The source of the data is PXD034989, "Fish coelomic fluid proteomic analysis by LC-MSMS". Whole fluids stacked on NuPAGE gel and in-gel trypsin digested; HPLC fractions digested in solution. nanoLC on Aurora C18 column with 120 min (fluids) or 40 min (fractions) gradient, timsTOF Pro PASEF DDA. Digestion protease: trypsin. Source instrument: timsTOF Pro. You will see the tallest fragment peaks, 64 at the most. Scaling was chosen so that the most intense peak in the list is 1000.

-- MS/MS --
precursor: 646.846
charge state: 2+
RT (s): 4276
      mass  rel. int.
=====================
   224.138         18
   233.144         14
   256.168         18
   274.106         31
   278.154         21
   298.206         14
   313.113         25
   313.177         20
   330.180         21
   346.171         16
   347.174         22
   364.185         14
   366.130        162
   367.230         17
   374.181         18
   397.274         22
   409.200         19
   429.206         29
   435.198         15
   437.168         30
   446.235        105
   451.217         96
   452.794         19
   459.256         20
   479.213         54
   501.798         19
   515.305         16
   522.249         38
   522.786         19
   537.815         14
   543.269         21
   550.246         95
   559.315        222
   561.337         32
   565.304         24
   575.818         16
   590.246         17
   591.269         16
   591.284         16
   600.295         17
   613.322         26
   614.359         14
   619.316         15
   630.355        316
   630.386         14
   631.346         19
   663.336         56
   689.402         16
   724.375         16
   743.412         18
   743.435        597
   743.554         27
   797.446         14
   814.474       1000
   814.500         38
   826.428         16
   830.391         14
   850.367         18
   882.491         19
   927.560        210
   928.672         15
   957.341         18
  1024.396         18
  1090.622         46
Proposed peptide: SDYIALAIVDGR
Posterior probability: 0.99
Monoisotopic mass: 1291.6772 Da
Bond coverage: 7 of 11
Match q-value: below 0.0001
Identified fragments: y4 (446.235); y5 (559.315); y6 (630.355); y7 (743.435); y8 (814.474); y9 (927.560); y10 (1090.622); b3 (366.130); b4 (479.213); b5 (550.246); b6 (663.336); y4-NH3 (429.206); y6-NH3 (613.322); y8-NH3 (797.446); a4 (451.217)